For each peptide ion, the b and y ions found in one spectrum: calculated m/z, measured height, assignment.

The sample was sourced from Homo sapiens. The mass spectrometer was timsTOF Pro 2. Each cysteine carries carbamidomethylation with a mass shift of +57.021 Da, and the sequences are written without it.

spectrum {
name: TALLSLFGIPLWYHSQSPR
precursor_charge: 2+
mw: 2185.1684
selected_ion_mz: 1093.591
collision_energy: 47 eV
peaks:
399.260|57 [b4]
574.294|51 [y5]
711.353|20 [y6]
746.445|25 [b7]
803.466|47 [b8]
1270.633|100 [y10]
}

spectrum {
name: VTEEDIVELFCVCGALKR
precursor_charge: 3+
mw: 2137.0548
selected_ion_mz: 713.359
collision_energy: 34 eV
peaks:
201.123|44 [b2]
352.697|40 [y6++]
416.298|69 [y3]
459.209|49 [b4]
482.247|42 [y8++]
487.335|77 [y4]
544.357|26 [y5]
555.781|44 [y9++]
574.235|13 [b5]
612.323|99 [y10++]
676.844|57 [y11++]
687.320|24 [b6]
704.387|27 [y6]
726.379|52 [y12++]
786.388|49 [b7]
803.456|30 [y7]
840.434|51 [y14++]
904.955|59 [y15++]
963.486|44 [y8]
969.477|100 [y16++]
1020.000|23 [y17++]
1110.555|53 [y9]
1223.639|74 [y10]
1352.681|42 [y11]
1451.750|26 [y12]
}

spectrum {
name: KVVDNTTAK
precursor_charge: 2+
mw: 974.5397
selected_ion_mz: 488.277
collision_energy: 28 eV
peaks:
218.150|55 [y2]
319.198|32 [y3]
420.245|13 [y4]
534.288|79 [y5]
649.315|14 [y6]
748.384|100 [y7]
829.441|16 [b8]
847.452|34 [y8]
}

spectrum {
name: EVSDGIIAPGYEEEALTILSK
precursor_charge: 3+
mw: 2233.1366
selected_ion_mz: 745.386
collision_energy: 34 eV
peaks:
234.145|22 [y2]
347.229|38 [y3]
460.313|78 [y4]
488.199|74 [b5]
561.361|42 [y5]
601.283|10 [b6]
648.340|44 [y11++]
674.445|46 [y6]
714.367|57 [b7]
725.377|100 [y13++]
745.482|59 [y7]
760.896|59 [y14++]
785.404|74 [b8]
874.524|61 [y8]
939.478|10 [b10]
1003.567|19 [y9]
1132.610|23 [y10]
1295.673|39 [y11]
1352.694|65 [y12]
1449.747|21 [y13]
1520.784|9 [y14]
}

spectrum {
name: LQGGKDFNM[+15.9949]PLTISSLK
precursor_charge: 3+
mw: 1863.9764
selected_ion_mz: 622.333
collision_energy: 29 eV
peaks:
242.150|14 [b2]
347.229|11 [y3]
429.768|45 [y8++]
434.261|12 [y4]
504.234|100 [b9++]
648.393|69 [y6]
746.383|26 [b7]
761.477|37 [y7]
812.424|60 [y15++]
858.529|57 [y8]
860.426|22 [b8]
1007.461|11 [b9]
}

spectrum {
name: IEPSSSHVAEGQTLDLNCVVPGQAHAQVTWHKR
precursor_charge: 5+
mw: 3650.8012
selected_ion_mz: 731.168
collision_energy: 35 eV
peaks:
243.134|42 [b2]
340.187|33 [b3]
519.249|45 [b10++]
581.815|26 [y9++]
601.283|17 [b6]
617.334|56 [y10++]
626.352|31 [y4]
662.312|29 [b13++]
681.363|35 [y11++]
709.874|16 [y12++]
758.400|100 [y13++]
776.368|9 [b15++]
807.934|39 [y14++]
826.468|31 [y6]
832.910|7 [b16++]
837.410|40 [b8]
857.468|16 [y15++]
908.447|24 [b9]
937.484|44 [y16++]
994.505|29 [y17++]
1025.564|13 [y8]
1051.047|7 [y18++]
1162.623|35 [y9]
1323.618|39 [b13]
1418.740|7 [y12]
1515.793|21 [y13]
}

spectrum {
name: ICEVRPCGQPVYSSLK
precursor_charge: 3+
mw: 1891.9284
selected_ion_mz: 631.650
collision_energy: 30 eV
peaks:
260.197|8 [y2]
274.122|23 [b2]
329.671|11 [b5++]
347.229|22 [y3]
397.226|47 [y7++]
403.165|19 [b3]
434.261|49 [y4]
486.723|10 [b8++]
550.752|38 [b9++]
597.324|72 [y5]
599.279|18 [b10++]
618.308|20 [y11++]
648.813|15 [b11++]
658.334|17 [b5]
696.359|20 [y12++]
696.393|27 [y6]
745.893|33 [y13++]
793.445|48 [y7]
810.414|88 [y14++]
817.377|8 [b14++]
873.919|6 [b15++]
890.429|100 [y15++]
915.418|5 [b7]
921.504|10 [y8]
972.439|10 [b8]
978.525|7 [y9]
1100.498|25 [b9]
1138.556|7 [y10]
1235.609|10 [y11]
1296.619|4 [b11]
1391.710|6 [y12]
1633.746|4 [b14]
}

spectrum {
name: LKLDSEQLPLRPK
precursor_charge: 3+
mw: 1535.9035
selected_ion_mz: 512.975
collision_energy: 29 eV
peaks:
305.705|28 [y5++]
355.270|11 [b3]
400.267|12 [y3]
464.261|15 [b8++]
470.297|11 [b4]
490.798|13 [y8++]
513.351|17 [y4]
557.329|8 [b5]
591.828|13 [y10++]
610.404|100 [y5]
648.370|11 [y11++]
686.372|18 [b6]
712.417|4 [y12++]
723.488|17 [y6]
814.430|8 [b7]
851.546|5 [y7]
1024.567|2 [b9]
1067.621|5 [y9]
1182.648|8 [y10]
1295.732|5 [y11]
}

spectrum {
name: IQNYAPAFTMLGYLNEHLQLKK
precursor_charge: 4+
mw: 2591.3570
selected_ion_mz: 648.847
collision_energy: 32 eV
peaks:
242.150|30 [b2]
356.193|26 [b3]
516.350|100 [y4]
519.256|40 [b4]
561.835|62 [y9++]
590.293|44 [b5]
629.434|13 [y5]
643.367|13 [y10++]
671.878|70 [y11++]
728.420|49 [y12++]
758.383|12 [b7]
766.493|69 [y6]
793.940|25 [y13++]
844.464|43 [y14++]
917.998|56 [y15++]
1006.499|88 [b9]
1009.579|37 [y8]
1122.663|12 [y9]
1342.748|31 [y11]
}

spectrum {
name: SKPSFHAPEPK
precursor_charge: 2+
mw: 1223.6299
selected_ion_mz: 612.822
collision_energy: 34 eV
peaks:
244.166|46 [y2]
400.219|37 [b4]
470.261|22 [y4]
541.298|27 [y5]
678.357|44 [y6]
684.346|11 [b6]
755.383|21 [b7]
912.457|100 [y8]
981.479|22 [b9]
1009.510|38 [y9]
}